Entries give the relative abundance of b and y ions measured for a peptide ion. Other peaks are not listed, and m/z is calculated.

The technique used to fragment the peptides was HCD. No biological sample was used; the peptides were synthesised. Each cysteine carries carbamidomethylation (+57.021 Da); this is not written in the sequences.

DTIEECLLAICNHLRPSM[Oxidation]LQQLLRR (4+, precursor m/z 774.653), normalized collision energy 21
(217.082,15.8)(b2)  (330.166,17.4)(b3)  (459.209,20.7)(b4)
(588.251,8.8)(b5)  (646.681,21.6)(y15(3+))  (684.375,23.8)(y16(3+))
(708.054,69.4)(y17(3+))  (745.749,37.3)(y18(3+))  (783.444,28.8)(y19(3+))
(836.787,41.7)(y20(3+))  (879.801,69.4)(y21(3+))  (922.816,100.0)(y22(3+))
(960.510,23.8)(y23(3+))  (974.450,9.4)(b8)  (1045.487,6.1)(b9)
(1061.578,12.8)(y17(2+))

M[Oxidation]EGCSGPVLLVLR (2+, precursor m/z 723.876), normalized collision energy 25
(175.119,17.3)(y1)  (277.085,62.2)(b2)  (288.203,36.6)(y2)
(334.107,26.8)(b3)  (387.271,45.0)(y3)  (405.284,3.1)(y7(2+))
(433.795,0.8)(y8(2+))  (494.137,31.0)(b4)  (500.355,41.1)(y4)
(557.326,3.9)(y10(2+))  (581.169,14.3)(b5)  (585.837,5.1)(y11(2+))
(613.440,38.9)(y5)  (638.191,9.0)(b6)  (650.358,1.2)(y12(2+))
(712.508,3.4)(y6)  (735.244,0.9)(b7)  (809.561,58.4)(y7)
(834.312,10.6)(b8)  (866.582,86.0)(y8)  (947.396,12.5)(b9)
(953.614,100.0)(y9)  (1060.480,14.6)(b10)  (1113.645,37.9)(y10)
(1159.549,12.0)(b11)  (1170.666,98.1)(y11)  (1272.633,5.9)(b12)
(1299.709,9.2)(y12)

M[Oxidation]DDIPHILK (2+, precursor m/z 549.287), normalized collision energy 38
(147.113,65.6)(y1)  (260.197,29.9)(y2)  (263.070,47.8)(b2)
(363.150,5.2)(b6(2+))  (373.281,31.5)(y3)  (378.097,60.2)(b3)
(419.692,4.5)(b7(2+))  (491.181,8.5)(b4)  (510.340,22.7)(y4)
(588.233,10.7)(b5)  (607.393,100.0)(y5)  (720.477,12.9)(y6)
(725.292,17.2)(b6)  (835.504,11.4)(y7)  (950.531,11.6)(y8)

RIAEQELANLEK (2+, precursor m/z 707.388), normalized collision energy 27
(147.113,69.1)(y1)  (270.192,3.3)(b2)  (276.155,59.4)(y2)
(341.230,5.9)(b3)  (364.190,10.7)(b6(2+))  (389.239,31.7)(y3)
(420.732,25.6)(b7(2+))  (456.251,36.3)(b8(2+))  (470.272,20.7)(b4)
(503.282,26.1)(y4)  (513.272,29.6)(b9(2+))  (569.814,47.4)(b10(2+))
(574.320,21.7)(y5)  (598.331,14.2)(b5)  (634.336,6.8)(b11(2+))
(687.404,17.0)(y6)  (727.373,66.6)(b6)  (816.446,5.4)(y7)
(840.457,49.0)(b7)  (911.495,70.3)(b8)  (944.505,8.4)(y8)
(1025.537,100.0)(b9)  (1138.621,58.8)(b10)  (1144.584,3.4)(y10)
(1257.668,5.0)(y11)  (1267.664,85.1)(b11)